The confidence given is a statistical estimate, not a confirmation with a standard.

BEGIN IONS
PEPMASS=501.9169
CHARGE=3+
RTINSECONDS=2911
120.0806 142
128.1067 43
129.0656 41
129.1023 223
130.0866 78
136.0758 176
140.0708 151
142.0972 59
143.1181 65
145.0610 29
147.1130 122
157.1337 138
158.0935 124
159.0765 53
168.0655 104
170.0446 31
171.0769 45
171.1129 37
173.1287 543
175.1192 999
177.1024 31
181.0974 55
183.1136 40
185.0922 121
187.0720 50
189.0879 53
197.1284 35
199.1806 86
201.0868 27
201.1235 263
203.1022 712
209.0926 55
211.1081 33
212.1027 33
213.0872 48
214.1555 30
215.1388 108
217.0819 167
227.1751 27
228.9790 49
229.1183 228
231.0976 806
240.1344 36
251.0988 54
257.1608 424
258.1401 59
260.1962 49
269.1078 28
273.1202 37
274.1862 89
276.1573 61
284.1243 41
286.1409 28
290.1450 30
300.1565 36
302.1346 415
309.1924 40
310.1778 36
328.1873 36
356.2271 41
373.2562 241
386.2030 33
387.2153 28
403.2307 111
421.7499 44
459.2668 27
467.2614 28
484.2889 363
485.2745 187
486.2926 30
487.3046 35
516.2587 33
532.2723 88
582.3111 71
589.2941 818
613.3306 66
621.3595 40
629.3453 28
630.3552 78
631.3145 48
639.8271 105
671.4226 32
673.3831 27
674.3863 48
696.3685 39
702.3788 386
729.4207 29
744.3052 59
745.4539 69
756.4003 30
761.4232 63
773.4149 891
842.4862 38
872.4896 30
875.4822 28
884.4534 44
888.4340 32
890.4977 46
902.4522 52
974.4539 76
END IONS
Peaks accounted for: 147.11: y_1+, 516.26: y_4+, 629.35: y_5+, 974.45: y_8+, 201.12: b_2+, 129.10: y_1-H2O+, 130.09: y_1-NH3+, 181.10: y_3-H2O++, 183.11: b_2-H2O+, 173.13: a_2+
Suggested sequence: SITDLSEELHMTK (high)
Modified residues: none; Error: +0.1 ppm; Intensity explained: 12%; Bond coverage: 5 of 12; Stretches of unproven order: S1-I2, T3-L5, S6-E8, H10-T12

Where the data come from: Sample conditions: organism: Metallosphaera javensis; material: whole cells; treatment: none (host monoculture). enzyme=trypsin. Spectra from Orbitrap Exploris 480, fragmentation method HCD.